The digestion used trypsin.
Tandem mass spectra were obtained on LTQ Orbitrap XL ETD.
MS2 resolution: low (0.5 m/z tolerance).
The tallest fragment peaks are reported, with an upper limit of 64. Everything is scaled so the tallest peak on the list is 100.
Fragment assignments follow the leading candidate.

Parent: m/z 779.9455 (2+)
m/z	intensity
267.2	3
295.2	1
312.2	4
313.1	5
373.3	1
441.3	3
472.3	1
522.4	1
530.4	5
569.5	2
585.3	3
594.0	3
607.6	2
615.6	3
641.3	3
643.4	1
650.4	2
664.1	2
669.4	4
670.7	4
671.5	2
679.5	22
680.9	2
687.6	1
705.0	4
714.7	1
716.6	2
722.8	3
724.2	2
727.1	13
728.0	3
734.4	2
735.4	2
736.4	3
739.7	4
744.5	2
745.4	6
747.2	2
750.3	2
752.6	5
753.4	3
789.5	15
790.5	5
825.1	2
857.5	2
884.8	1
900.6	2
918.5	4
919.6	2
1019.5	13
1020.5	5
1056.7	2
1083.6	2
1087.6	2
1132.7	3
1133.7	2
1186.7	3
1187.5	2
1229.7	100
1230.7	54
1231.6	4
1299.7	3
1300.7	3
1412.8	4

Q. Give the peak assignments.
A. 373.3 (y3 +IIK); 472.3 (y4 +V); 789.5 (y7 +PGY); 918.5 (y8 +E); 1019.5 (y9 +T); 1132.7 (y10 +I); 1229.7 (y11 +P); 615.6 (y11^2+); 679.5 (y12^2+ +K); 641.3 (b6); 1087.6 (b10); 1186.7 (b11 +V); 1299.7 (b12 +I); 1412.8 (b13 +I); 900.6 (y8-18); 312.2 (b3-18); 313.1 (b3-17); 522.4 (b5-18); 790.5 (y7 isotope); 919.6 (y8 isotope); 1020.5 (y9 isotope); 1187.5 (b11 isotope); 1230.7 (y11 isotope); 1300.7 (b12 isotope)

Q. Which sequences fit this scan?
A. {"NSKPITEPGYVIIK": "secure"}

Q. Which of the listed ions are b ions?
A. b6, b10, b11, b12 and b13.

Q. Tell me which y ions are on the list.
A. y3, y4, y7, y8, y9, y10, y11 and y12.